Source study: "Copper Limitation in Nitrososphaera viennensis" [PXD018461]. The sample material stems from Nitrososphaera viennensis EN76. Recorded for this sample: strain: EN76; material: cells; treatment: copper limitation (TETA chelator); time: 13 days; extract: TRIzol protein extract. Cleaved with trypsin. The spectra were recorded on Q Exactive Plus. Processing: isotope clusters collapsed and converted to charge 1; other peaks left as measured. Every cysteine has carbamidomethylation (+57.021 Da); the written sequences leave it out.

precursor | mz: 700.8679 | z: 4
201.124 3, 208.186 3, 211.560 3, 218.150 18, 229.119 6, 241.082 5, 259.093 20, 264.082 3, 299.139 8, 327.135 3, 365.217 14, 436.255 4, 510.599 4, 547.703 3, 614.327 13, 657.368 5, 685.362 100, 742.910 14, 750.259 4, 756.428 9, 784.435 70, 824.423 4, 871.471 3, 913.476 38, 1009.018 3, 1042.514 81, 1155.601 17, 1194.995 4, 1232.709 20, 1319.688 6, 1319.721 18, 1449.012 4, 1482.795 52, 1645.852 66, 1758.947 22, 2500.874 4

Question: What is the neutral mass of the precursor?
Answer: The m/z less the proton mass (1.00728), all multiplied by 4, is 2799.442 Da.

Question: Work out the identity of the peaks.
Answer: 218.15 = y2 +AK | 365.22 = y3 +F | 436.26 = y4 +A | 1232.71 = y11 | 1319.72 = y12 +S | 1482.80 = y13 +Y | 1645.85 = y14 +Y | 1758.95 = y15 +L | 1009.02 = y17^2 +EE | 201.12 = b2 +SL | 614.33 = b6 | 685.36 = b7 +A | 784.44 = b8 +V | 913.48 = b9 +E | 1042.51 = b10 +E | 1155.60 = b11 +L | 871.47 = y15-NH3^2 | 657.37 = a7 | 229.12 = int VE | 241.08 = int EE-H2O | 259.09 = int EE | 299.14 = int YY-CO | 327.14 = int YY

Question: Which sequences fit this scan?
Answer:
1. SLRDAAAVEELYYSPSLRETIAFAK (prob. 99%)

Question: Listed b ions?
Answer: b2, b6, b7, b8, b9, b10 and b11.